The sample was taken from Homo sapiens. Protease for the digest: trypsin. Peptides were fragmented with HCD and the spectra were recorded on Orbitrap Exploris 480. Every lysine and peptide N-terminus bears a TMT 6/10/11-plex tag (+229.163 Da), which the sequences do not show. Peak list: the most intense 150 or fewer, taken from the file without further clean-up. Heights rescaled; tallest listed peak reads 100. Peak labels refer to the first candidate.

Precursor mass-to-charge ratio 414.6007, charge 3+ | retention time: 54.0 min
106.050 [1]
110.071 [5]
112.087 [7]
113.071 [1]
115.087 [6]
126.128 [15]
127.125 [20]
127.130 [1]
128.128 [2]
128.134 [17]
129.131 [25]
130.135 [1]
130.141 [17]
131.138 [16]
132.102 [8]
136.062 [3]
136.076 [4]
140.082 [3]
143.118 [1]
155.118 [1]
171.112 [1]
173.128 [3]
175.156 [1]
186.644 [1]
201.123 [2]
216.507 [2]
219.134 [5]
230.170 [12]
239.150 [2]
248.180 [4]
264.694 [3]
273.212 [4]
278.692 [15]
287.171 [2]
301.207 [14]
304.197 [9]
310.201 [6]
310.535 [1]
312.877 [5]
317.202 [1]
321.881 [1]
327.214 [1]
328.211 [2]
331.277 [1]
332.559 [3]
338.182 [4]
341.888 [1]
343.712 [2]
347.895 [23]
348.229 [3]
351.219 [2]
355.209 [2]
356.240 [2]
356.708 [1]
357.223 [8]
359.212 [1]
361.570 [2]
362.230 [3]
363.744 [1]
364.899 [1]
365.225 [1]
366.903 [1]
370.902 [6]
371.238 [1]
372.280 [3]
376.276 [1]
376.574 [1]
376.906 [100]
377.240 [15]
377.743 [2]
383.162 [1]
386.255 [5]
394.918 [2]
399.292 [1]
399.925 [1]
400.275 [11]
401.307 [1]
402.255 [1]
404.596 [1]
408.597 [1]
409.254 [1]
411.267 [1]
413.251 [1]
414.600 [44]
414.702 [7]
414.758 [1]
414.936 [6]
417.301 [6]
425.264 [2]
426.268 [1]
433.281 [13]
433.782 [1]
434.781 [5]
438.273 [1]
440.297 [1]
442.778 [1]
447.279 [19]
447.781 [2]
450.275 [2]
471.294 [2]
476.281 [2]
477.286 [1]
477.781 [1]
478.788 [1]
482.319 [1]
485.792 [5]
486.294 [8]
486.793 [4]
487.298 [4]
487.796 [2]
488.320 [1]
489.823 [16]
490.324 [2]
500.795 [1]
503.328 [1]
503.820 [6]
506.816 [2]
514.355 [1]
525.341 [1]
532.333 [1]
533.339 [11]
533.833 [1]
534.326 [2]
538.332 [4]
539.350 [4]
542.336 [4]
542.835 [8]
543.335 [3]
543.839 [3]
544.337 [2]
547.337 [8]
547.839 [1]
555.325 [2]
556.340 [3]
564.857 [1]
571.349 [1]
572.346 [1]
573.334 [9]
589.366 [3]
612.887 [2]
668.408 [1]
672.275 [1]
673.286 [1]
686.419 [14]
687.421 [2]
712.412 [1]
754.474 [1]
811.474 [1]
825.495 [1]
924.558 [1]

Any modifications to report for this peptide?
No reportable modification.

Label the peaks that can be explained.
132.10 y1, 219.13 y2, 488.32 y4, 589.37 y5, 686.42 y6, 343.71 y6^2+, 471.29 y8^2+, 301.21 b1, 400.28 b2, 278.69 b3^2+, 327.21 b4^2+, 754.47 b5, 201.12 y2-18, 668.41 y6-18, 825.50 y7-17, 924.56 y8-17, 539.35 b3-17, 447.28 b6-17^2+, 503.33 b7-18^2+, 503.82 b7-17^2+, 547.34 b8-17^2+, 273.21 a1, 372.28 a2, 408.60 precursor-18^3+, 414.60 precursor^3+, 355.21 internal-RPT, 357.22 internal-RLS, 371.24 internal-TRL, 555.33 internal-PTRLS, 112.09 imm(R-17), 230.17 whole tag, 126.13 reporter, 127.13 reporter, 127.13 reporter, 128.13 reporter, 128.13 reporter, 129.13 reporter, 130.14 reporter, 130.14 reporter, 131.14 reporter, 414.94 precursor^3+ isotope, 447.78 b6-17^2+ isotope, 547.84 b8-17^2+ isotope, 687.42 y6 isotope

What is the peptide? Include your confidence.
AVRPTRLSL, confident, 99%

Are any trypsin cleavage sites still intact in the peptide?
The sequence shows 1: after R6.

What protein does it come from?
Insulin receptor substrate 2 (IRS2, Q9Y4H2), residues 887 to 895.

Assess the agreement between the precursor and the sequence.
The error is -1.3 ppm relative to the theoretical m/z of 414.6012.

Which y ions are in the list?
y1, y2, y4, y5, y6 and y8.